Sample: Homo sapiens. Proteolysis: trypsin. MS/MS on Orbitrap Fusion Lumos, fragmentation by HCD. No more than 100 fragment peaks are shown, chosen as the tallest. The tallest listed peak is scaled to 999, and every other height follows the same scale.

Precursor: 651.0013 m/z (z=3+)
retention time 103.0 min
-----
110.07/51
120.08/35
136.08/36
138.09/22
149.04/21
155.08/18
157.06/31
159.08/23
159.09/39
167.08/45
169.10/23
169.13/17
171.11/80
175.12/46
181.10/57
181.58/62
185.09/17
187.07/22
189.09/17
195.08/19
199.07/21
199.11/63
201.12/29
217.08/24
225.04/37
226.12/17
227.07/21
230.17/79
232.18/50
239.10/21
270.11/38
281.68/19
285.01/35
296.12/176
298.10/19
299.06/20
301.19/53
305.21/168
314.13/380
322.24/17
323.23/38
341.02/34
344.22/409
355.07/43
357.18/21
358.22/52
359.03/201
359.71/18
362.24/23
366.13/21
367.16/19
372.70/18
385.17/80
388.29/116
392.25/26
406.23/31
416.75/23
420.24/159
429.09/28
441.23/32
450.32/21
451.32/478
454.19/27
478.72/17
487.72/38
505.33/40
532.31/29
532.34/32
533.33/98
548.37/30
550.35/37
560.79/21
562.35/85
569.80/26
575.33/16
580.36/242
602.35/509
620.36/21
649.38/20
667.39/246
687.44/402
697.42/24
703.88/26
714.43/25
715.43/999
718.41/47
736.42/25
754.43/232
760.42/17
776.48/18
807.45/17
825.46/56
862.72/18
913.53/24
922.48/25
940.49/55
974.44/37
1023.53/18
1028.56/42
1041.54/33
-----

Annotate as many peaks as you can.
m/z 451.32: y1
m/z 580.36: y2
m/z 667.39: y3
m/z 754.43: y4
m/z 825.46: y5
m/z 940.49: y6
m/z 1041.54: y7
m/z 569.80: y8^2
m/z 420.24: b1
m/z 533.33: b2
m/z 562.35: y2-18
m/z 281.68: y2-18^2
m/z 649.38: y3-18
m/z 736.42: y4-18
m/z 807.45: y5-18
m/z 922.48: y6-18
m/z 1023.53: y7-18
m/z 560.79: y8-18^2
m/z 602.35: b3-98
m/z 715.43: b4-98
m/z 913.53: b6-98
m/z 1028.56: b7-98
m/z 392.25: a1
m/z 505.33: a2
m/z 159.08: internal-AS
m/z 171.11: internal-PT-28
m/z 181.10: internal-PT-18
m/z 187.07: internal-DA
m/z 189.09: internal-TD-28
m/z 199.07: internal-TD-18
m/z 199.11: internal-PT
m/z 217.08: internal-TD
m/z 296.12: internal-PTD-18
m/z 314.13: internal-PTD
m/z 385.17: internal-PTDA
m/z 305.21: whole tag

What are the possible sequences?
  (tmtpro)-DLS(ph)IPTDASSEK(tmtpro) (very strong, 99%)